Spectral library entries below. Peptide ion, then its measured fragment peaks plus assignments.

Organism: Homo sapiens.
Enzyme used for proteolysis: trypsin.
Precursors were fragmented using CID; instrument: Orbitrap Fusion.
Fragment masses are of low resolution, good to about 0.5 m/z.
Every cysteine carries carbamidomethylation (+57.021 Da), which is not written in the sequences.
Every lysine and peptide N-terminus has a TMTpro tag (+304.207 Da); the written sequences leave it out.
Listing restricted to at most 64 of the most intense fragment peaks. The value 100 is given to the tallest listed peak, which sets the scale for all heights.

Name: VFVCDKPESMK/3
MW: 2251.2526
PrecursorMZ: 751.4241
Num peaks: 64
376.37 5 a1
404.24 11 b1
451.35 8 y1
548.29 5
650.54 9 b3
658.10 5
664.40 45 y6++
665.03 41
665.90 4
669.38 11 y3
670.42 6 y3 13C
679.51 45 b6++
680.33 9
698.19 5
702.84 6
709.60 7
718.69 9
719.97 8
721.08 10
721.94 8
725.20 7
727.19 4
728.33 8 b7++
729.81 6
730.68 5
731.49 4
736.01 16
736.80 5
738.13 5
739.57 5
740.39 5
742.62 7
743.49 4
745.51 7
773.82 7
775.91 5
789.21 6
792.69 15 b8++
798.24 9 y4
802.07 9 y8++
870.12 4
893.00 6
895.49 21 y5
896.59 7 y5 13C
901.66 7 b10++
925.35 60 y10++ or b5
926.31 31
927.35 7
949.41 4
1003.71 4
1011.24 8
1012.22 15
1013.03 5
1039.23 4
1040.27 9
1041.11 6
1047.24 61
1048.28 77
1049.29 100
1050.24 46
1061.80 5
1063.55 4
1171.55 4
1346.68 4
P(correct): 0.99

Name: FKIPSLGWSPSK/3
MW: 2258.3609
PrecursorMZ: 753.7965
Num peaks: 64
442.97 5
451.36 5 y1
499.57 15 b3++
538.66 6
591.58 4
602.44 6
634.37 4
635.50 20 y3
636.44 5 y3 13C
648.19 12 b6++
676.67 12 b7++
722.51 12 y4
723.40 5 y4 13C
727.35 12
728.32 15
733.04 100
736.52 4
741.36 3
743.76 4
745.08 5
745.96 3
747.81 4
761.56 4
769.72 12 b8++
771.57 3
785.62 4
786.82 7
787.60 3
803.93 3
804.84 4
807.71 7
808.81 7
811.72 4
813.21 32 b9++
814.16 6
832.96 14
834.14 16
836.98 3
841.61 4
857.77 4
861.28 9
862.36 14
866.35 4
881.34 3
889.43 3
890.59 4 y5-H2O
896.17 3
904.45 3
905.39 5
906.28 4
935.54 4
936.67 9
940.13 6
941.13 9
965.61 5 y6
966.69 3 y6 13C
997.73 5 b3
1015.78 6
1050.92 10
1051.92 19
1052.90 32
1053.86 13
1262.82 6 y9
1263.79 4 y9 13C
P(correct): 0.99

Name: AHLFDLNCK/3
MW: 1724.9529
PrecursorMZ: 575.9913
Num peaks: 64
257.15 10 b2++
313.80 26 b3++
363.36 6 y3++
373.37 8
376.18 7 b1
387.21 14 b4++
388.18 8
420.04 6
444.69 99 b5++
445.30 42
446.57 6
451.33 42 y1
452.28 7 y1 13C
461.91 5
462.96 11
474.41 6
480.30 10
487.46 24
501.37 52 b6++
513.29 19 b2
514.42 6 b2 13C
519.57 6
528.47 6
534.80 7
540.05 39
541.26 9
542.42 6
544.17 11
549.59 7
550.54 16
555.44 12
556.43 6
558.45 91 b7++
560.14 10
560.99 9
562.14 11
562.78 9
564.47 19
567.07 12
568.05 9
568.72 6
570.20 100 parent-H2O+++
593.09 8
598.45 9 a3 or y7-H2O++
607.32 6 y7++
610.45 9
611.35 52 y2
612.34 9 y2 13C
615.11 7
624.45 7
626.34 12 b3
638.59 42 b8++
658.75 8
681.13 5
699.43 5
708.37 10 y3-NH3
725.38 42 y3
726.39 14 y3 13C
773.47 9 b4
784.63 7
785.66 15
786.70 6
838.46 12 y4
953.52 10 y5
P(correct): 0.99

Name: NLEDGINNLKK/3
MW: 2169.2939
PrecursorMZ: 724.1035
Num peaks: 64
450.36 6
451.31 23 y1
530.43 6
531.47 28
532.30 8
555.84 9 y4++
613.04 11 y5++
644.85 6
649.64 7
661.25 6 b3
663.44 7
674.40 11
678.61 19
679.53 13
681.66 6
683.64 8
686.06 14
691.63 16
692.41 6
693.57 10
694.47 8
698.00 70 y7++
702.68 41
703.41 21
704.58 7
705.58 8
706.48 16
707.68 10
708.70 14
710.75 9
712.38 16
713.58 9
715.32 32
716.19 6
718.13 12 parent-H2O+++
775.69 9
776.43 27 b4
777.46 12 b4 13C
811.30 7
833.47 8 b5
836.69 7
844.21 7
851.53 7 b10-H2O++
854.45 9
860.35 17 b10++
861.00 8
877.04 7
883.44 13 y2
907.16 11
912.63 7
913.37 11
914.21 8
961.96 6
971.35 20
996.82 10 y3
997.70 17
998.81 18
999.80 27
1005.92 49
1006.81 54
1007.87 100
1008.85 74
1020.96 6
1290.88 7
P(correct): 0.99

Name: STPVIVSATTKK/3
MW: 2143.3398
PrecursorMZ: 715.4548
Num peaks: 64
392.35 5 b1
451.33 17 y1
485.99 5
493.07 11 y3++ or b2
543.48 9 y4++
622.37 12 y6++ or b10-H2O++
642.70 5
671.20 7
672.18 8 y7++
673.18 5
674.23 7
679.12 5
680.84 7
681.97 6
682.62 8
688.57 9
689.43 18 b4
690.62 7 b4 13C
693.87 9
694.88 25
697.45 17
698.70 9
699.59 11
700.57 15
701.48 10
702.42 7
703.35 15
704.05 10
705.08 6
706.11 22
706.88 15
709.15 25
709.89 10
755.85 6
802.56 9 b5
808.81 7
818.23 6
825.69 7
826.77 22 y10++
838.34 16
839.30 6
841.79 5
847.70 25 b11++
851.06 13
854.73 15
855.72 7
859.60 6
896.09 8
900.54 8
901.65 17 b6
902.64 7 b6 13C
946.21 6
957.46 8
958.31 13
983.96 7
985.86 11
986.71 12
992.98 47
993.81 69
994.91 100
995.87 95
997.00 5
1009.83 6
1085.81 6 y4
P(correct): 0.99